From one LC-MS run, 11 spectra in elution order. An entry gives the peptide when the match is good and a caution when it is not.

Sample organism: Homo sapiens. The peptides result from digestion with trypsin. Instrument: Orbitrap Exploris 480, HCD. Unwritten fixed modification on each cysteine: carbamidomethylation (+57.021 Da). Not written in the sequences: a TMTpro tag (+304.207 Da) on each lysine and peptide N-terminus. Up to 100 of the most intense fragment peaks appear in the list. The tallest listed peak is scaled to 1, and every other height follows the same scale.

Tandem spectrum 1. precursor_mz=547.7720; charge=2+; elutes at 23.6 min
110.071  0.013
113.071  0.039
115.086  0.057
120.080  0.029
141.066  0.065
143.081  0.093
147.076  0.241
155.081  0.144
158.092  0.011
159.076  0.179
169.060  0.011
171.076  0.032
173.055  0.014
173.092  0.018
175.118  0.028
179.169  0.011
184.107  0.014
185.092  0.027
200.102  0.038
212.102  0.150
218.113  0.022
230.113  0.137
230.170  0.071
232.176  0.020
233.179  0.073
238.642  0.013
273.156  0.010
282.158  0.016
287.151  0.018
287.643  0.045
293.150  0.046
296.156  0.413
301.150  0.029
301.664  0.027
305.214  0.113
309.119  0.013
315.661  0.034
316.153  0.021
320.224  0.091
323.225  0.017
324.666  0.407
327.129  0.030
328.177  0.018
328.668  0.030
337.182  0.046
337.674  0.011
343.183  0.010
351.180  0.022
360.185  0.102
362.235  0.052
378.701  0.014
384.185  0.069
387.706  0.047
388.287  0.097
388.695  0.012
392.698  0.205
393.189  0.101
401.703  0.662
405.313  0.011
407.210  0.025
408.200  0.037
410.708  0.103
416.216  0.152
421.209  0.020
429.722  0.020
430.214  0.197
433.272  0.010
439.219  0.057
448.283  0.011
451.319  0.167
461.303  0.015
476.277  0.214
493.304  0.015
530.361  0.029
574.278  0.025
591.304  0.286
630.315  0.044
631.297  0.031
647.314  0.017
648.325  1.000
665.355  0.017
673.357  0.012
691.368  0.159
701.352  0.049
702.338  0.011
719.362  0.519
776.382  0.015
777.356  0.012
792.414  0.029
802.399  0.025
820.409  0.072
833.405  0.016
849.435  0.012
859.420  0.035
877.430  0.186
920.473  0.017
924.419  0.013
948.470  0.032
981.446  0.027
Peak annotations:
y2	147.076
y3-H2O	200.102
int. GAT-H2O	212.102
y3	218.113
int. GAT	230.113
int. ATGA	301.150
intact tag	305.214
b1	362.235
a2	448.283
b2	476.277
b3-NH3	574.278
b3	591.304
b4-H2O	630.315
b4-NH3	631.297
b4	648.325
a5	691.368
b5-H2O	701.352
b5-NH3	702.338
b5	719.362
a6	792.414
b6-H2O	802.399
b6	820.409
a7	849.435
b7-H2O	859.420
b7	877.430
a8	920.473
b8	948.470
Potential peptides:
#1 GNDGATGAAG 99%
Explained intensity: 44%

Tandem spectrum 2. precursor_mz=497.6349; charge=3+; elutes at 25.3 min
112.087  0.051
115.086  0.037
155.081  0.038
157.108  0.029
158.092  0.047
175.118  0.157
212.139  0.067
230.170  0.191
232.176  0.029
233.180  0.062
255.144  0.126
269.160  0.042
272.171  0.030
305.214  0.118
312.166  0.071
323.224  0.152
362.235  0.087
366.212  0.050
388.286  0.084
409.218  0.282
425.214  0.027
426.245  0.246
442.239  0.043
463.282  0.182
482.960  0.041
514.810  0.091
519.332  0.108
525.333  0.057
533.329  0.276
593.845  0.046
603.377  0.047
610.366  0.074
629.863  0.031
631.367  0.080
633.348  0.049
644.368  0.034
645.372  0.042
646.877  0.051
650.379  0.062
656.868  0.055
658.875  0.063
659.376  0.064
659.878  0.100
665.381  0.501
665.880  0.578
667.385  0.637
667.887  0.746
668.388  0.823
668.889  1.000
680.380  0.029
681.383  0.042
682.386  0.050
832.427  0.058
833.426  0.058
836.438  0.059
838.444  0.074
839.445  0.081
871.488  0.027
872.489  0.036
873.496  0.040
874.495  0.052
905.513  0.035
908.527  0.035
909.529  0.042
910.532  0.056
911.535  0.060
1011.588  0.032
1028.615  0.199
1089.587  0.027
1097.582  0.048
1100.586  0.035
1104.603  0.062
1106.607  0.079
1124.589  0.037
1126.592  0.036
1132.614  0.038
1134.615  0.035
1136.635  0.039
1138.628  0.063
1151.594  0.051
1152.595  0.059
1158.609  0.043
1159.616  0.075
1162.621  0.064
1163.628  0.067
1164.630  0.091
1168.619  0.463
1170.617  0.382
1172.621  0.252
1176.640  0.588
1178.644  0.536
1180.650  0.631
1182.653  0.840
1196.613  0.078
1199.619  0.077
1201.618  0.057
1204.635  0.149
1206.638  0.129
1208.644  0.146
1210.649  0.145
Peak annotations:
immonium R-NH3	112.087
y1-H2O	157.108
y1-NH3	158.092
y1	175.118
y2-NH3	255.144
y2	272.171
intact tag	305.214
y3-NH3	312.166
b1	362.235
y4-NH3	409.218
y4	426.245
b2	463.282
y7(2+)	514.810
b5(2+)	533.329
b7(2+)	610.366
b4	633.348
b8-NH3(2+)	650.379
y7-NH3	1011.588
y7	1028.615
Potential peptides:
#1 GTP(ox)GKPGPR 40%
#2 none of these 60%

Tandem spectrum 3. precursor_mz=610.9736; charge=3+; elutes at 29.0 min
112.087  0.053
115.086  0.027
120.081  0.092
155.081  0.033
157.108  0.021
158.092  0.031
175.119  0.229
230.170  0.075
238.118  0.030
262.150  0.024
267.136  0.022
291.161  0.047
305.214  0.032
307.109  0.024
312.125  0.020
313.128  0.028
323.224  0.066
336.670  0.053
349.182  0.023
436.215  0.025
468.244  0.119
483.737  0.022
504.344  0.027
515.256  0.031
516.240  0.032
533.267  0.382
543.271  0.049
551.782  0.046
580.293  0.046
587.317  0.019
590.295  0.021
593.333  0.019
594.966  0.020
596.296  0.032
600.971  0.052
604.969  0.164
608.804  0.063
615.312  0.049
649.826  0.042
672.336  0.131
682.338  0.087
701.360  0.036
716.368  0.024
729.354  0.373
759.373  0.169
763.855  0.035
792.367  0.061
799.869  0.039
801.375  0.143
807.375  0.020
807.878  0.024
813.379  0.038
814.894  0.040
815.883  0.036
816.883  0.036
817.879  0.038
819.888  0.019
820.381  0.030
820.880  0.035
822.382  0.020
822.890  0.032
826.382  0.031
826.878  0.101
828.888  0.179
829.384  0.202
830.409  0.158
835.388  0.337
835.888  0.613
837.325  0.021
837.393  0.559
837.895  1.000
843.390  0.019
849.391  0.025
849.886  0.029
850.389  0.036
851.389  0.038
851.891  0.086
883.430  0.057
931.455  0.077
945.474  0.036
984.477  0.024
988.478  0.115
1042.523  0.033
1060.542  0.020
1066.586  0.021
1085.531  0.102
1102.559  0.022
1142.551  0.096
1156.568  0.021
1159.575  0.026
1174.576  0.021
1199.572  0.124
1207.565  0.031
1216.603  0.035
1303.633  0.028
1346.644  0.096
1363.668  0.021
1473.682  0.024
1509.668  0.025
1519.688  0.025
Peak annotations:
immonium R-NH3	112.087
immonium F	120.081
int. GP	155.081
y1-H2O	157.108
y1-NH3	158.092
y1	175.119
y2	262.150
y5(2+)	267.136
intact tag	305.214
y6-NH3(2+)	336.670
y3	349.182
y4	436.215
b1	468.244
y5-H2O	515.256
y5-NH3	516.240
y5	533.267
y11-NH3(2+)	543.271
y11(2+)	551.782
y12(2+)	580.293
a2	587.317
p-H2O(3+)	604.969
y13(2+)	608.804
b2	615.312
b10(2+)	649.826
b3	672.336
y14(2+)	682.338
a4	701.360
b4	729.354
y7-NH3	759.373
b14-H2O(2+)	819.888
b14-NH3(2+)	820.381
b14-NH3(2+)+i	820.880
y8-NH3	830.409
b6	883.430
y9-NH3	931.455
b7	984.477
y10-NH3	988.478
y11-NH3	1085.531
y11	1102.559
b9	1142.551
y12	1159.575
y13-NH3	1199.572
y13	1216.603
y14-NH3	1346.644
y14	1363.668
Potential peptides:
#1 M(diox)FGGPGTASRPSSSR 90%
Explained intensity: 43%

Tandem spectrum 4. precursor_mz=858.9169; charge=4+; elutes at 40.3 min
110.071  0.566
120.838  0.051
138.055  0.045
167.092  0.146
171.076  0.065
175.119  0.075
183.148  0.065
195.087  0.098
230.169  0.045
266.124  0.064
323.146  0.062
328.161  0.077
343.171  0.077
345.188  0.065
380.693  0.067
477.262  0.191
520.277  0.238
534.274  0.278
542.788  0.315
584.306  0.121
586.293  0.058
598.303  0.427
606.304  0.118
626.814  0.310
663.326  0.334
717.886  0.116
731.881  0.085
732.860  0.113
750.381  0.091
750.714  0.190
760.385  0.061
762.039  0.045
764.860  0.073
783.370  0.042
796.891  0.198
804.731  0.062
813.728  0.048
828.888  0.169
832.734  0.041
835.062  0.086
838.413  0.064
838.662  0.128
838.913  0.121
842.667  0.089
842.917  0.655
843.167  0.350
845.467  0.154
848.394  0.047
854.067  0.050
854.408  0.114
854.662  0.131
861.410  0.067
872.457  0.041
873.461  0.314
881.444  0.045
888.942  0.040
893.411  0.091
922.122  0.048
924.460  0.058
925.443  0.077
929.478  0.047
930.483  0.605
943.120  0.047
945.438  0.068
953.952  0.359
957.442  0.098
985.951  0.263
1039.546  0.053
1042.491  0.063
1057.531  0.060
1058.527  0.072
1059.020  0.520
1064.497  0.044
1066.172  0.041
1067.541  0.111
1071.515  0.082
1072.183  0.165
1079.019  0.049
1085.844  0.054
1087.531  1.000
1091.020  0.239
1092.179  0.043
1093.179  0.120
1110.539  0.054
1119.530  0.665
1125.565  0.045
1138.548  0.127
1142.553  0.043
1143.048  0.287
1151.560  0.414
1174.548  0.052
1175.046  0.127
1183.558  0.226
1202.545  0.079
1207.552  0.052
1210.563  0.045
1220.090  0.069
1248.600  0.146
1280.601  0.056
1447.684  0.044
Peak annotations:
immonium H	110.071
int. GH-CO	167.092
int. P(ox)G	171.076
y1	175.119
int. GH	195.087
int. HQ	266.124
int. GHQ	323.146
y3-NH3	328.161
y3	345.188
b2	477.262
b8(2+)	534.274
b9(2+)	598.303
b3	606.304
b10(2+)	626.814
b4	663.326
b12(2+)	731.881
y15-CH4SO(2+)	732.860
y15(2+)	764.860
y17-CH4SO(2+)	796.891
y17(2+)	828.888
y25(3+)	835.062
p-CH4SO(4+)	842.917
p-CH4SO(4+)+i	843.167
a6	845.467
y26(3+)	854.067
p-H2O(4+)	854.408
p-NH3(4+)	854.662
y18-CH4SO(2+)	861.410
b6	873.461
y9-CH4SO	881.444
b15(2+)	888.942
y18(2+)	893.411
b26(3+)	924.460
y19-CH4SO(2+)	925.443
b7	930.483
y29(3+)	943.120
y9	945.438
y20-CH4SO(2+)	953.952
y19(2+)	957.442
y20(2+)	985.951
a8	1039.546
y21(2+)	1042.491
y22-CH4SO(2+)	1059.020
b8	1067.541
y23-CH4SO(2+)	1087.531
y22(2+)	1091.020
y23(2+)	1119.530
y12-CH4SO	1138.548
y24-CH4SO(2+)	1151.560
y24-H2O(2+)	1174.548
y24-NH3(2+)	1175.046
y24(2+)	1183.558
y12	1202.545
y26-CH4SO(2+)	1248.600
y26(2+)	1280.601
Potential peptides:
#1 GDEGPIGHQGPIGQEGAP(ox)GRP(ox)GSP(ox)GLP(ox)GM(ox)P(ox)GR 70%
#2 none of these 30%

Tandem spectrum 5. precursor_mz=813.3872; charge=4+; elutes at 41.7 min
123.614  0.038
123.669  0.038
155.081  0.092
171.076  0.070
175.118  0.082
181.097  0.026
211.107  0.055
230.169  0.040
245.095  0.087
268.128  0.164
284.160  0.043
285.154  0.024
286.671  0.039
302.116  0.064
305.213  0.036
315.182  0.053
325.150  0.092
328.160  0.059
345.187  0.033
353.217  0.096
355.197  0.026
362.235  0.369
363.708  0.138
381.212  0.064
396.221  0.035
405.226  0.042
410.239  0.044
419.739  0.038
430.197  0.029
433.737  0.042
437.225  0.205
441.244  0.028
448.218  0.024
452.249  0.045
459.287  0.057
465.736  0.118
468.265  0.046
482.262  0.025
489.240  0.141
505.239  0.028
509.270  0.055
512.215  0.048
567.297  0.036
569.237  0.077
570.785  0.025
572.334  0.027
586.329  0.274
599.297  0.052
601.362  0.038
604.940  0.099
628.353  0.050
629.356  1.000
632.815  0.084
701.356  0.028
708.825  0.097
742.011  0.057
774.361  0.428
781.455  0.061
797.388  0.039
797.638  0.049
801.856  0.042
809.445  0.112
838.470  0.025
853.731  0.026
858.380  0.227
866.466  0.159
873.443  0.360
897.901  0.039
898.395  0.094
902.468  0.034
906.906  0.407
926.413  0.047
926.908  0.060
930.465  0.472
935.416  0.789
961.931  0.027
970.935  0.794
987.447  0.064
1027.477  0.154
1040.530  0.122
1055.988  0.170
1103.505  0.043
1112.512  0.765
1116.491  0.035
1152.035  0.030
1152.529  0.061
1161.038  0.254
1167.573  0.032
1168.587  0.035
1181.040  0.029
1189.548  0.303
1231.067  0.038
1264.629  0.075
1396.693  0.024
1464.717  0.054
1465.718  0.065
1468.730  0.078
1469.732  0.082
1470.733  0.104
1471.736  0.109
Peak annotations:
int. GP	155.081
int. P(ox)G	171.076
y1	175.118
int. PP(ox)	211.107
int. PM(ox)	245.095
int. PP(ox)G	268.128
int. P(ox)GL	284.160
int. GPM(ox)	302.116
intact tag	305.213
int. GPP(ox)G	325.150
y3-NH3	328.160
y3	345.187
int. P(ox)GLA	355.197
b1	362.235
int. PP(ox)GL	381.212
y9(2+)	430.197
int. PP(ox)GLA	452.249
b2	459.287
y5	489.240
int. PP(ox)GLAG	509.270
int. PP(ox)GPM(ox)	512.215
int. PP(ox)GPM(ox)G	569.237
b3	572.334
a4	601.362
y19(3+)	604.940
b4	629.356
y15(2+)	708.825
y24(3+)	742.011
y25(3+)	774.361
p-CH4SO(4+)	797.388
p-CH4SO(4+)+i	797.638
y17(2+)	801.856
b6-CH4SO	809.445
y18(2+)	858.380
b7-CH4SO	866.466
b6	873.443
y19-H2O(2+)	897.901
y19-NH3(2+)	898.395
a7	902.468
y19(2+)	906.906
y20-H2O(2+)	926.413
y20-NH3(2+)	926.908
b7	930.465
y20(2+)	935.416
y21-H2O(2+)	961.931
y21(2+)	970.935
y11	987.447
y22(2+)	1027.477
y23(2+)	1055.988
y24-H2O(2+)	1103.505
y24(2+)	1112.512
y12	1116.491
y26-NH3(2+)	1181.040
y26(2+)	1189.548
Potential peptides:
#1 GPP(ox)GPM(ox)GPP(ox)GLAGPP(ox)GESGREGAP(ox)GAEGSP(ox)GR 70%
#2 none of these 30%

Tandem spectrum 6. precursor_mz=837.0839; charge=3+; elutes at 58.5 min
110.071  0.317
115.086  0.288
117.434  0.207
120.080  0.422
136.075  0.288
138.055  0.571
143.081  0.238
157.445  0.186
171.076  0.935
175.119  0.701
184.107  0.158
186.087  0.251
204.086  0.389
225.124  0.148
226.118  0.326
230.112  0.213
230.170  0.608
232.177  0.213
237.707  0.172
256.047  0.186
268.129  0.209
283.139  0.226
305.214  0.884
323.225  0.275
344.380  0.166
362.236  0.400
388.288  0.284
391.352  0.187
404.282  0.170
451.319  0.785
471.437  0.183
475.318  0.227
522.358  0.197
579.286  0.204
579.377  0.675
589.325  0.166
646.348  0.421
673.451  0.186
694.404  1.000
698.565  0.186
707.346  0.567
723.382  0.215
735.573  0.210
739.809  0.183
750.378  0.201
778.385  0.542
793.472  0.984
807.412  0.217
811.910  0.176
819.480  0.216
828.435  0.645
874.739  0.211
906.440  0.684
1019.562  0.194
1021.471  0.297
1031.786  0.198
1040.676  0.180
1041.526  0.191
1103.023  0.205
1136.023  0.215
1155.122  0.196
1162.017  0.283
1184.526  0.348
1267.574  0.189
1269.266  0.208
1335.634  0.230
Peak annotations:
immonium Y	136.075
intact tag	305.214
b1	362.236
y1	451.319
y2	522.358
b3	579.286
y3	579.377
y4	694.404
b4	707.346
b5	778.385
y5	793.472
b6	906.440
b7	1021.471
b8	1184.526
b9-H2O	1267.574
Potential peptides:
#1 GGCQAQDYTGGM(ox)GIVN(deam)GAK 90%
Explained intensity: 37%

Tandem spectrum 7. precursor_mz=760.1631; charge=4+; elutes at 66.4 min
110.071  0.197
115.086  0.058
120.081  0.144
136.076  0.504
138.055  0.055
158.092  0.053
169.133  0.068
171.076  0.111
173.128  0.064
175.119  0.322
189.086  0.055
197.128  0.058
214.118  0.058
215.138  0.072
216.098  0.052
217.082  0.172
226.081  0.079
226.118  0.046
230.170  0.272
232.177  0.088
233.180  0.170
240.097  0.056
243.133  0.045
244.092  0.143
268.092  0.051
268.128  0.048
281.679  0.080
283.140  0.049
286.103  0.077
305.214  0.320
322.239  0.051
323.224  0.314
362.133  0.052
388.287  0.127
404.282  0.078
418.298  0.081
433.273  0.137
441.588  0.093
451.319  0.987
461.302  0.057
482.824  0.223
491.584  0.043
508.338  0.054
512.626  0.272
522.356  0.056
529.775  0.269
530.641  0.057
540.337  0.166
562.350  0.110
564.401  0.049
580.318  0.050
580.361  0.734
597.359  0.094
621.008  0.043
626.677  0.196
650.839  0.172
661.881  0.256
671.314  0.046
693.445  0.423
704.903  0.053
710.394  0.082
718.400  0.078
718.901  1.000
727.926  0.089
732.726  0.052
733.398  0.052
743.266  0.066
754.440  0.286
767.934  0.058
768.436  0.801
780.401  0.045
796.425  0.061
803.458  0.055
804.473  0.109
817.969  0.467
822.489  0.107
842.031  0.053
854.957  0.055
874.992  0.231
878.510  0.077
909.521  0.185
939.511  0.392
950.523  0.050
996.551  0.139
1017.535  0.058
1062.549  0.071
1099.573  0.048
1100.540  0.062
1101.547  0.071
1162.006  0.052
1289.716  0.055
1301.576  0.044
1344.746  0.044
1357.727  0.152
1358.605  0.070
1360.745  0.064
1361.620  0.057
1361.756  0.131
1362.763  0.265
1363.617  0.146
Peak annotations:
immonium Y	136.076
int. SE-CO	189.086
int. NV	214.118
int. EL-CO	215.138
int. NE-CO	216.098
int. SE	217.082
int. NE-H2O	226.081
int. EL	243.133
int. NE	244.092
y2-H2O(2+)	281.679
intact tag	305.214
b1	433.273
y1	451.319
b3(2+)	482.824
b4(2+)	540.337
y2-H2O	562.350
y2	580.361
b5(2+)	597.359
b6(2+)	661.881
y3	693.445
b7-NH3(2+)	710.394
b7(2+)	718.901
b8(2+)	768.436
y4-H2O	804.473
b9(2+)	817.969
y4	822.489
b10(2+)	874.992
y5	909.521
b11(2+)	939.511
y6	996.551
Potential peptides:
#1 QVKDNENVVNEYSSELEK selected as M+1 99%
Explained intensity: 55%

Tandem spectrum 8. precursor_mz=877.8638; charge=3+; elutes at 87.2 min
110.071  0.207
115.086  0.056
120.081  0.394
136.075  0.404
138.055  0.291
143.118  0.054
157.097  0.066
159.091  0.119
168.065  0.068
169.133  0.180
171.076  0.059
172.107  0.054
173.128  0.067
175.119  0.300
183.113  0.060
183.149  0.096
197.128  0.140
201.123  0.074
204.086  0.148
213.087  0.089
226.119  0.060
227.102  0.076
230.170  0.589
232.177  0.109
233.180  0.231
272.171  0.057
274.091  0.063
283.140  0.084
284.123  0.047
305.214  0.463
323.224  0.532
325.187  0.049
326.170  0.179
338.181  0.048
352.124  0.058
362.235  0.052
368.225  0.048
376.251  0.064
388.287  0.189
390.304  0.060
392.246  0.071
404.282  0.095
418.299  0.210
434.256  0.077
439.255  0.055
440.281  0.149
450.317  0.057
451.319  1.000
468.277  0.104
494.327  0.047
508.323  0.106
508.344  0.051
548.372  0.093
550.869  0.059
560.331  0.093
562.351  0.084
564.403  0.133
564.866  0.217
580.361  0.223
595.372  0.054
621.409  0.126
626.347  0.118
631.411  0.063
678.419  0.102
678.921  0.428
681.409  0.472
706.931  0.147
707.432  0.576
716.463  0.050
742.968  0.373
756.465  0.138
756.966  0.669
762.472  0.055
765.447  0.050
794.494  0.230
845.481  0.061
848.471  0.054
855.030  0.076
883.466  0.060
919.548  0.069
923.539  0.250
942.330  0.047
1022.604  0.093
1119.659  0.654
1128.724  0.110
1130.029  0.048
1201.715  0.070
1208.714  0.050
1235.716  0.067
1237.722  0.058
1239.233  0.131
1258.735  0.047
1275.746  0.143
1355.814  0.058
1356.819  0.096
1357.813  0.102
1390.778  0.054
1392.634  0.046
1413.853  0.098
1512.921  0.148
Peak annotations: nothing assigned
Potential peptides: unassigned

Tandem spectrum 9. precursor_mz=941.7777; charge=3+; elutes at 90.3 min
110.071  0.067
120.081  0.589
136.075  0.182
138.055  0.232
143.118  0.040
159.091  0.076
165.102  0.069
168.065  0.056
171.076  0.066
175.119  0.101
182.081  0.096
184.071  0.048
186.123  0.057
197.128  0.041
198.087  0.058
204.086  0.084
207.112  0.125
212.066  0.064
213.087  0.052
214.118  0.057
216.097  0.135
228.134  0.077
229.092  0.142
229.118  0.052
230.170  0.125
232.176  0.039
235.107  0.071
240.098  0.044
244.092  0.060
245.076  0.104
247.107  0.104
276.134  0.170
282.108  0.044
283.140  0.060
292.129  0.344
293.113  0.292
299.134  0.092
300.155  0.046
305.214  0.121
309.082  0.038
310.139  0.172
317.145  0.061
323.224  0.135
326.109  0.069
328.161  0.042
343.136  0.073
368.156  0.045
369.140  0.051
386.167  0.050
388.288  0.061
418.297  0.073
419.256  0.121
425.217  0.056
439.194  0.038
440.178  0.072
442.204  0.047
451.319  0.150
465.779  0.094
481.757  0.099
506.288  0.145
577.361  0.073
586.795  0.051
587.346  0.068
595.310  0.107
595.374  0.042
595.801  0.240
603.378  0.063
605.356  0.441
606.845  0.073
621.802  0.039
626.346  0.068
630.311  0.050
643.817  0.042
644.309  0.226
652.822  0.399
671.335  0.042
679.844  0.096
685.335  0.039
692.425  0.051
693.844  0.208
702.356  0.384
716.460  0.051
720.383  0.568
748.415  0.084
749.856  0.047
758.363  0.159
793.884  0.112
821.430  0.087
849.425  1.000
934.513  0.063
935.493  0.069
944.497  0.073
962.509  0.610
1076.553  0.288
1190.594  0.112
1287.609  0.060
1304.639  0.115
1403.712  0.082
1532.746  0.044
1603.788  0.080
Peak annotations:
immonium F	120.081
immonium Y	136.075
y1	182.081
int. NV-CO	186.123
int. SQ-H2O	198.087
int. SF-CO	207.112
int. NV	214.118
int. SQ	216.097
int. LN	228.134
int. NN	229.092
int. VE	229.118
int. SF	235.107
int. DE	245.076
int. FQ	276.134
y2-H2O	292.129
y2-NH3	293.113
int. SQT-H2O	299.134
int. VEA	300.155
intact tag	305.214
y2	310.139
int. SQT	317.145
int. NNV	328.161
int. NNN	343.136
b1	419.256
y3-H2O	439.194
y3-NH3	440.178
int. NNNV	442.204
b2	506.288
a3	577.361
b3-H2O	587.346
b3	605.356
b4	720.383
a5	821.430
b5	849.425
a6	934.513
b6-H2O	944.497
b6	962.509
b7	1076.553
b8	1190.594
b9-NH3	1287.609
b9	1304.639
b10	1403.712
b11	1532.746
b12	1603.788
Potential peptides:
#1 NSVDELNNNVEAVSQTSSSSFQY 99%
Explained intensity: 59%

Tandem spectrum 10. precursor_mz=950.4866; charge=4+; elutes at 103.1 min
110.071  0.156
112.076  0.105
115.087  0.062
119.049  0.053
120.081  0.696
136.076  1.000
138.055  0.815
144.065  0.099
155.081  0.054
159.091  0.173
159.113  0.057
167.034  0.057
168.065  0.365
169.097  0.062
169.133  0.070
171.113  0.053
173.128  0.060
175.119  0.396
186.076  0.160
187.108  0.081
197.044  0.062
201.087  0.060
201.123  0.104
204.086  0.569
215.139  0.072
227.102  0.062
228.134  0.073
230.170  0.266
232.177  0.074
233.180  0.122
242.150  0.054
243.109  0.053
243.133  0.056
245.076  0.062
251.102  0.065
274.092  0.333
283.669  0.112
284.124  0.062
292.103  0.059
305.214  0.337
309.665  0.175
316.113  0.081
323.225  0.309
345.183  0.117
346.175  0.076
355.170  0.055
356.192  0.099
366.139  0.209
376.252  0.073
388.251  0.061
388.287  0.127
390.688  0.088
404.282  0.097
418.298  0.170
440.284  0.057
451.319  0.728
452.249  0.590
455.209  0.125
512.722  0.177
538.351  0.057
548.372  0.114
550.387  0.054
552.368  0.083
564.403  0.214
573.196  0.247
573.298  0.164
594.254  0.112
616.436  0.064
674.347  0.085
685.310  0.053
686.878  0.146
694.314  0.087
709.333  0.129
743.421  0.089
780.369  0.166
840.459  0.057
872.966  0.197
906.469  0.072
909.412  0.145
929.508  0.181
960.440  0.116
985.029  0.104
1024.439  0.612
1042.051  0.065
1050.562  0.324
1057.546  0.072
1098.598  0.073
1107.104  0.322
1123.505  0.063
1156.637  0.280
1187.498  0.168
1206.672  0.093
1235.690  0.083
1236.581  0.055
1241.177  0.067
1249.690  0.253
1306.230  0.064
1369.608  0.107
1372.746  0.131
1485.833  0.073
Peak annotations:
immonium H	110.071
immonium Y	136.076
y1	175.119
intact tag	305.214
int. AED	316.113
int. LNQ	356.192
b1	452.249
int. PCAED	573.196
y5	573.298
y6	674.347
y9(2+)	686.878
b3	709.333
y10(2+)	743.421
b4	780.369
y12(2+)	872.966
b5	909.412
y13(2+)	929.508
b6-CH4SO	960.440
y14-NH3(2+)	985.029
b6	1024.439
y15-NH3(2+)	1042.051
y15(2+)	1050.562
y16-NH3(2+)	1098.598
y16(2+)	1107.104
b7-CH4SO	1123.505
y17(2+)	1156.637
b7	1187.498
y8	1235.690
b8-CH4SO	1236.581
y19-NH3(2+)	1241.177
y19(2+)	1249.690
y20(2+)	1306.230
b9-H2O	1369.608
y9	1372.746
y10	1485.833
Potential peptides:
#1 M(ox)PCAEDYLSVVLNQLCVLHEKTPVSDR selected as M+1 90%
Explained intensity: 44%

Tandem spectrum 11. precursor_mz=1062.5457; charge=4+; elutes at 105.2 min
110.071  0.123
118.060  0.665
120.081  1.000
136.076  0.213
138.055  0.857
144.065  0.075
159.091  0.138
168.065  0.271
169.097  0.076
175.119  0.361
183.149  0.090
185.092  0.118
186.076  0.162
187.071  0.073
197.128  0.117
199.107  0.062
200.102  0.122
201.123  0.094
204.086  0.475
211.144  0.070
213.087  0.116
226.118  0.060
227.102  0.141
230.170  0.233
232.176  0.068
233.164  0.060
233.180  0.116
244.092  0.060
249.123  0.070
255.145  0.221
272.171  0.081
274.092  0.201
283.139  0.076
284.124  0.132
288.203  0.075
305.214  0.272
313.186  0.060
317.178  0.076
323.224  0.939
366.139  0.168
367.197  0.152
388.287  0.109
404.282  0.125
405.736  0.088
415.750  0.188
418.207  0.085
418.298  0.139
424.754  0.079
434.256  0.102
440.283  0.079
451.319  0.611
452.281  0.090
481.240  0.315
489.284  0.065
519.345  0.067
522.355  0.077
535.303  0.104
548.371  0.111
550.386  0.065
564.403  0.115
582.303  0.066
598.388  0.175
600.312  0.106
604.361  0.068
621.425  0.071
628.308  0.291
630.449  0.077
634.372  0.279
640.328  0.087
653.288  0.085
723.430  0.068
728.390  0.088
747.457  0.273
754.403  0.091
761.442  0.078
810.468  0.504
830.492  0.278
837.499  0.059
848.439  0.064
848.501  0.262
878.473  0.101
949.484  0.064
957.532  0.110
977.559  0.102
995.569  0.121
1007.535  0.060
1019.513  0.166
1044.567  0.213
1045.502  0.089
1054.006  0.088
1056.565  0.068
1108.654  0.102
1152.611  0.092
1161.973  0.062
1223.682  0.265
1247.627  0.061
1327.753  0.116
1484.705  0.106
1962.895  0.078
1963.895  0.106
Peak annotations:
immonium H	110.071
immonium F	120.081
int. PEG	284.124
intact tag	305.214
y4(2+)	405.736
b1	434.256
y1	451.319
b2	535.303
y2	598.388
b3	634.372
b4	747.457
y4	810.468
b5-H2O	830.492
b5	848.501
y5	957.532
b6-H2O	977.559
b6	995.569
y6	1044.567
b7	1108.654
b8	1223.682
y9	1327.753
Potential peptides:
#1 ETVLTFIDPEGSEVDM(ox)VEEIDHIGIISFPDFK selected as M+1 65%
#2 ETVLTFIDP(ox)EGSEVDMVEEIDHIGIISFPDFK selected as M+1 25%